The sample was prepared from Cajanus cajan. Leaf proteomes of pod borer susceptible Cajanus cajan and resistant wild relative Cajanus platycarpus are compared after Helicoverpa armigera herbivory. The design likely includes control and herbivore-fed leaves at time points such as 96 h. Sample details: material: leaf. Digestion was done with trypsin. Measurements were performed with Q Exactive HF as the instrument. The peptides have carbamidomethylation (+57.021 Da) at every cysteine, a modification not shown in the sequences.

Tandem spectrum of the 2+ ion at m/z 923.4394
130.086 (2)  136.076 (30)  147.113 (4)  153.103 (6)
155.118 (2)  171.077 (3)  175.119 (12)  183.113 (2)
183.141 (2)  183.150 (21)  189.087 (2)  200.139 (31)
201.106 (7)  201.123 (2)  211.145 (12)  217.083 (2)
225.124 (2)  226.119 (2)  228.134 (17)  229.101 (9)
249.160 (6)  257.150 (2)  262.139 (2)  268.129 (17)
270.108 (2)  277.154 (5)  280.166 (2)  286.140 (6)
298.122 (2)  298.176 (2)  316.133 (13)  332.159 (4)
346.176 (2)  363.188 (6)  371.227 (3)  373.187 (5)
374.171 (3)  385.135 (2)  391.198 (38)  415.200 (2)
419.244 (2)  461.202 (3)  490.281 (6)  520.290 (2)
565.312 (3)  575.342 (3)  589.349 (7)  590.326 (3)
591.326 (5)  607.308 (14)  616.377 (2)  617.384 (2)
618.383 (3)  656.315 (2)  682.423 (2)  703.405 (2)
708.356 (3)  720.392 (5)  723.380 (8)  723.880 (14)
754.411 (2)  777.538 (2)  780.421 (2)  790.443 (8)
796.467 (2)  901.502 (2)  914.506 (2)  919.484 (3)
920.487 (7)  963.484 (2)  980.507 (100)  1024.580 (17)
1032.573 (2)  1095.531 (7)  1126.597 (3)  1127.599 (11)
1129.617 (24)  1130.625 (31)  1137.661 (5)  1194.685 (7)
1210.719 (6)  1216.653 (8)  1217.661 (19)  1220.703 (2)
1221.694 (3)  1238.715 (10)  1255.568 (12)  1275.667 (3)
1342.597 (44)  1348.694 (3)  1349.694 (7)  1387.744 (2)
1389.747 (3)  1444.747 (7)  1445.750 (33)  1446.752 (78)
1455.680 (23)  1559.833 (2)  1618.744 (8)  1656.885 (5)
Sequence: NLYLSCDPYMVALMR
ID confidence: confident
Monoisotopic mass: 1844.8623 Da; Precursor mass error: +1.0 ppm; Share of listed intensity explained: 39%; Bonds covered: 11 of 14; Protein match: NADP-dependent oxidoreductase P1 (KK1_043706, A0A151QYH7); Order not shown by the fragments: N1-L2, P8-Y9, L13-M14
What each peak is: 175.119 [y1 +R], 419.244 [y3 +LM], 490.281 [y4 +A], 589.349 [y5 +V], 720.392 [y6 +M], 980.507 [y8 +PY], 1095.531 [y9 +D], 1255.568 [y10 +C], 1342.597 [y11 +S], 1455.680 [y12 +L], 1618.744 [y13 +Y], 228.134 [b2 +NL], 391.198 [b3 +Y], 963.484 [y8-NH3], 373.187 [b3-H2O], 374.171 [b3-NH3], 200.139 [a2], 136.076 [Y immonium]
Probable co-eluting peptide: STPLPMSPLESLASSAVR (2+, m/z 921.99): 189.087 [b2], 286.140 [b3], 590.326 [y6], 790.443 [y8], 919.484 [y9], 1032.573 [y10], 1129.617 [y11], 1216.653 [y12], 1444.747 [y14]